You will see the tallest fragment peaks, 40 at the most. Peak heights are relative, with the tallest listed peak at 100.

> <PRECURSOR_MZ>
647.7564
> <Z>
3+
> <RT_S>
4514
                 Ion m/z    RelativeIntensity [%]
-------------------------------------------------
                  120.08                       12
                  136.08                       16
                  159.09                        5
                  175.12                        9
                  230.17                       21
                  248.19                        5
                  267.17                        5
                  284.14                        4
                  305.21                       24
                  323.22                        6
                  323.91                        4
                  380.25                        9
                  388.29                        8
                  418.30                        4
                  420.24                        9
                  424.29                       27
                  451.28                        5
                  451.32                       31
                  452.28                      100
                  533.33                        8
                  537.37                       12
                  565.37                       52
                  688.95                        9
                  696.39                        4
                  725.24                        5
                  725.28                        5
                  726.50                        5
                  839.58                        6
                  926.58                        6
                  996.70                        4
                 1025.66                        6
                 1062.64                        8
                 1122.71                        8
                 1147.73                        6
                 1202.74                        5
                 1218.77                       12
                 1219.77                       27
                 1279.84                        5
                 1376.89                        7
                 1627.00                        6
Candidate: (+304.21)-FIPPWLK(+304.21)K(+304.21)
ID confidence: very strong, 98%
Other contenders: none
Formula: C78[13C]21H156N14[15N]6O18 | Calculated monoisotopic mass: 1940.2433 Da | Share of listed intensity explained: 58% | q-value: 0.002 | Taxon: Rattus norvegicus | Observed mass: 1940.247 Da | Order taken from the database: P4-W5, L6-K7
Marked peaks: 452.28 = b1, 565.37 = b2, 451.32 = y1, 424.29 = a1, 305.21 = intact tag, 120.08 = immonium F, 537.37 = a2, 688.95 = y6^2, 1376.89 = y6, 926.58 = internal PPWLK(+304.21), 1279.84 = y5, 159.09 = immonium W, 996.70 = y3, 284.14 = internal PW

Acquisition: Sample species: Rattus norvegicus. Sample details: material: whole brain. Enzymatic digestion was performed using trypsin. Acquired on Orbitrap Fusion with HCD.